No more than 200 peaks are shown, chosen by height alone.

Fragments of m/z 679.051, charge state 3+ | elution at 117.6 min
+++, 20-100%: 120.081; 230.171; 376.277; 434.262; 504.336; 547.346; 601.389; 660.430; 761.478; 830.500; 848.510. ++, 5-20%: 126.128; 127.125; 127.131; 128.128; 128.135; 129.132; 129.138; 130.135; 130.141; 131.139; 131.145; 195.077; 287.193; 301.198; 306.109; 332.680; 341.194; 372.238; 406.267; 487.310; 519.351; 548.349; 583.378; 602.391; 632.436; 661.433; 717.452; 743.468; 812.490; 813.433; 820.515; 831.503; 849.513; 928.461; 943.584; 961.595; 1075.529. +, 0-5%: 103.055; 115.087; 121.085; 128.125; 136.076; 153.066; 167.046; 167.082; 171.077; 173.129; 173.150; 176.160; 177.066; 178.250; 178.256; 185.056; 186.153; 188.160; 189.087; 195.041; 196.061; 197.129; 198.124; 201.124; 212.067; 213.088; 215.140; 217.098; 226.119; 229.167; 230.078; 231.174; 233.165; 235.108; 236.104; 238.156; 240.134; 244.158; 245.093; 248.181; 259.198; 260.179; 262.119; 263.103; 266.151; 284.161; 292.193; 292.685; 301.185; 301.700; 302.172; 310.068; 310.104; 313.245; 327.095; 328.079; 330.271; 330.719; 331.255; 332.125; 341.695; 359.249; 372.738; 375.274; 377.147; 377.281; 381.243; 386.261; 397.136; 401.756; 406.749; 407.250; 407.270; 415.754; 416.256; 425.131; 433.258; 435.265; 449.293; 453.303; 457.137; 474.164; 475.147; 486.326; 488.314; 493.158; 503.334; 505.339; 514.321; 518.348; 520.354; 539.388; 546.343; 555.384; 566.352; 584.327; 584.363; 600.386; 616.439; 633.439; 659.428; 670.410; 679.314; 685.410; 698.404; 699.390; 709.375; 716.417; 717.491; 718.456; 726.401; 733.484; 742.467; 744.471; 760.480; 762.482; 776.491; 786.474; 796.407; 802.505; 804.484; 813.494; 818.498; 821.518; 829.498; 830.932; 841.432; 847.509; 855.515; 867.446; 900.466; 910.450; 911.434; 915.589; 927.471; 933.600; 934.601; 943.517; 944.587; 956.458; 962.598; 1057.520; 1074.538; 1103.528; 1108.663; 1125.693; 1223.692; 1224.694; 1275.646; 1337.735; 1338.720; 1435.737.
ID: [+229.1629]-GFIITSIFD[-18.0106]NDPQK[+229.1629], probability 85%
PTMs: a TMT 6/10/11-plex tag on the N-terminus, dehydration on D9 and a TMT 6/10/11-plex tag on K14 | Calculated monoisotopic mass: 2034.1192 Da | Intensity explained: 78% | Cleavages seen: 12 of 13
Interpreted peaks: 120.081 Imm-F | 121.085 Imm-F isotope | 126.128 reporter ion | 127.125 reporter ion | 127.131 reporter ion | 128.125 reporter ion | 128.128 reporter ion | 128.135 reporter ion | 129.132 reporter ion | 129.138 reporter ion | 130.135 reporter ion | 130.141 reporter ion | 131.139 reporter ion | 131.145 reporter ion | 171.077 int(TS-H2O) | 173.129 int(SI-CO) | 189.087 int(TS) | 197.129 int(IT-H2O) | 198.124 int(PQ-CO) | 201.124 int(SI) | 212.067 int(D[-18.0106]N) | 213.088 int(DP) | 215.140 int(IT) | 217.098 int(FD[-18.0106]-CO) | 226.119 int(PQ) | 230.078 int(ND) | 230.171 tag ion | 231.174 tag ion isotope | 244.158 y2-NH3++ | 245.093 int(FD[-18.0106]) | 259.198 a1 | 284.161 int(ITS-H2O) | 287.193 b1 | 292.685 y3-NH3++ | 301.198 y3++ | 301.700 y3++ isotope | 302.172 int(ITS) | 327.095 int(D[-18.0106]ND) | 359.249 y1-NH3 | 376.277 y1 | 377.281 y1 isotope | 406.267 a2 | 407.270 a2 isotope | 434.262 b2 | 435.265 b2 isotope | 474.164 int(FD[-18.0106]ND) | 486.326 y2-H2O | 487.310 y2-NH3 | 488.314 y2-NH3 isotope | 504.336 y2 | 505.339 y2 isotope | 519.351 a3 | 520.354 a3 isotope | 547.346 b3 | 548.349 b3 isotope | 583.378 y3-H2O | 584.363 y3-NH3 | 601.389 y3 | 602.391 y3 isotope | 632.436 a4 | 633.439 a4 isotope | 660.430 b4 | 661.433 b4 isotope | 698.404 y4-H2O | 699.390 y4-NH3 | 716.417 y4 | 733.484 a5 | 743.468 b5-H2O | 744.471 b5-H2O isotope | 761.478 b5 | 762.482 b5 isotope | 813.433 y5-NH3 | 820.515 a6 | 821.518 a6 isotope | 830.500 b6-H2O | 831.503 b6-H2O isotope | 848.510 b6 | 849.513 b6 isotope | 910.450 y6-NH3 | 927.471 y6 | 933.600 a7 | 934.601 a7 isotope | 943.584 b7-H2O | 944.587 b7-H2O isotope | 961.595 b7 | 962.598 b7 isotope | 1057.520 y7-NH3 | 1074.538 y7 | 1108.663 b8

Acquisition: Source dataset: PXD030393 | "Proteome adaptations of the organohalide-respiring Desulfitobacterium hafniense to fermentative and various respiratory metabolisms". Taxon: Desulfitobacterium hafniense DCB-2. Sample conditions: strain: DCB-2; material: cells; extract: OFF-Gel peptide fraction; fraction: 01. Cleavage enzyme: trypsin. Instrument used: Orbitrap Fusion Lumos. Fragmentation used: HCD.